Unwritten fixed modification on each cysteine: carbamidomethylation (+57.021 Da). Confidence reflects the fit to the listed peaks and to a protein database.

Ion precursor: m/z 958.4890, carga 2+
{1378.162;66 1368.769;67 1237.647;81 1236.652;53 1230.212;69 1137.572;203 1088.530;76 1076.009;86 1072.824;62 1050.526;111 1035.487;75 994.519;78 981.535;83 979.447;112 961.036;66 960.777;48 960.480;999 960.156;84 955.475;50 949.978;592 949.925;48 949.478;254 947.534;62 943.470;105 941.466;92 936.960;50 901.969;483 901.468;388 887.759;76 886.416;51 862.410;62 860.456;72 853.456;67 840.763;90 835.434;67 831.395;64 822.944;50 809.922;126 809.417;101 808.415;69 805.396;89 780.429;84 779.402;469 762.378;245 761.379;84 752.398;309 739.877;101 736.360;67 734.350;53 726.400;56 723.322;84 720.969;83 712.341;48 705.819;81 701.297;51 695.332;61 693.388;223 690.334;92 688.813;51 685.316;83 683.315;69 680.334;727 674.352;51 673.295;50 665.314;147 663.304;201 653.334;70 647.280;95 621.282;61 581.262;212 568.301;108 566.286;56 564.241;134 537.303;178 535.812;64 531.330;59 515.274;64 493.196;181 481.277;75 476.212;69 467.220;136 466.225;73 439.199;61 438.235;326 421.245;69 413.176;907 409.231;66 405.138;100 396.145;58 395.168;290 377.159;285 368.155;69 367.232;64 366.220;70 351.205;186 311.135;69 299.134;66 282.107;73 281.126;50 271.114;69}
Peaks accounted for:
351.205 y3 +FGK
438.235 y4 +S
537.303 y5 +V
693.388 y7 +GV
808.415 y8 +D
1050.526 y10 +EI
1137.572 y11 +S
1236.652 y12 +V
752.398 y15++ +PAV
809.417 y16++ +N
901.468 y18++ +PS
299.134 b3 +NPS
413.176 b4 +N
581.262 b6 +PA
680.334 b7 +V
779.402 b8 +V
281.126 b3-H2O
282.107 b3-NH3
395.168 b4-H2O
396.145 b4-NH3
493.196 b5-NH3
564.241 b6-NH3
663.304 b7-NH3
762.378 b8-NH3
949.478 p-H2O++
949.978 p-NH3++
367.232 internal PAVV
467.220 internal PSNPA
809.922 y16++ iso1
901.969 y18++ iso1
Call: NPSNPAVVSEIDGVVSFGK, 99%
Modified residues: none
Theoretical neutral mass: 1914.9687 Da
Share of listed intensity explained: 54%
Backbone bonds with an ion: 12 of 18
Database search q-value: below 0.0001
Stretches of unproven order: P2-S3, P5-A6, E10-I11, G13-V14, F17-K19

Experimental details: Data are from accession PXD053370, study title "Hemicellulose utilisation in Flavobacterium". The sample derives from Flavobacterium sp. F52. The sample: strain: DSM2064 (UW101); material: whole cells; medium: minimal A medium with xyloglucan. Proteins were proteolysed with trypsin. The instrument in this experiment was Orbitrap Fusion.